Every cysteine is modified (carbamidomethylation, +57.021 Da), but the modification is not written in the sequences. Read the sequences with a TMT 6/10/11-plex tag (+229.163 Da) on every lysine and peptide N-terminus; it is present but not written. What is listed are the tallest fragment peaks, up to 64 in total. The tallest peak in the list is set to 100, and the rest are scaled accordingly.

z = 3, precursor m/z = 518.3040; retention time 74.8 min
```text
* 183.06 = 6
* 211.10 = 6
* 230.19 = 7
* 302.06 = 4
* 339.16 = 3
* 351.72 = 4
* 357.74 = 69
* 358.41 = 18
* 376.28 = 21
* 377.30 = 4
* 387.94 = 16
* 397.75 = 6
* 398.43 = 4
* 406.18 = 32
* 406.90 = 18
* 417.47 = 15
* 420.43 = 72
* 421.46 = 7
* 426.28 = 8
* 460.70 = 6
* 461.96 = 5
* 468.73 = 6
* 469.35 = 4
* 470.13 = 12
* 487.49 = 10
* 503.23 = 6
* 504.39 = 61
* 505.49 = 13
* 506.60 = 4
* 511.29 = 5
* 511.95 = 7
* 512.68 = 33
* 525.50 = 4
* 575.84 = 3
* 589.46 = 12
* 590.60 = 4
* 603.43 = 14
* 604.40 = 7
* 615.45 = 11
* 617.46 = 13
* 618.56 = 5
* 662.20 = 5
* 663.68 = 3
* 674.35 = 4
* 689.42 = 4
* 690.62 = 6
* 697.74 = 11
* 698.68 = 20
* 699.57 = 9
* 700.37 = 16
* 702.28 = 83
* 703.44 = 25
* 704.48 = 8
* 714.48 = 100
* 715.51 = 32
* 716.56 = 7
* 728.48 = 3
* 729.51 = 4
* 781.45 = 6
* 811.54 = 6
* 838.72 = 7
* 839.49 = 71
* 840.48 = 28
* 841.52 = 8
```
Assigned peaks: {"y(4)": 714.48, "b(4)": 702.28, "b(5)++": 420.43, "b(5)": 839.49, "y(4)++": 357.74, "y(2)": 504.39, "prec-H2O+++": 512.68, "y(4) 13C": 715.51, "b(5) 13C": 840.48, "b(4) 13C": 703.44, "y(1)": 376.28, "b(3)": 603.43, "y(3)": 617.46, "y(2) 13C": 505.49, "b(8)++": 589.46, "y(5)++": 426.28, "b(3) 13C": 604.40, "y(3) 13C": 618.56, "b(4)++": 351.72, "y(1) 13C": 377.30, "b(7)++": 525.50}
Sequences that fit:
1) CVNVHPLQK [0.99]
PTMs: only the fixed ones
Chemical formula: C63[13C]8H119N17[15N]2O17S
Calculated mass: 1551.8961 Da
Share of listed intensity explained: 66%
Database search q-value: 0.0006
Protein: WD repeat-containing protein 76 (wdr76, A0A671WLA5)
Taxon: Sparus aurata
Residues whose order the peaks leave open: C1-N3

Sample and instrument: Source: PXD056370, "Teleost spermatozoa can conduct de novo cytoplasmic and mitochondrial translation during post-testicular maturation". Sample origin: Sparus aurata. Protein cleavage by trypsin. Spectra were acquired by CID fragmentation. Fragment m/z values are accurate only to about 0.5.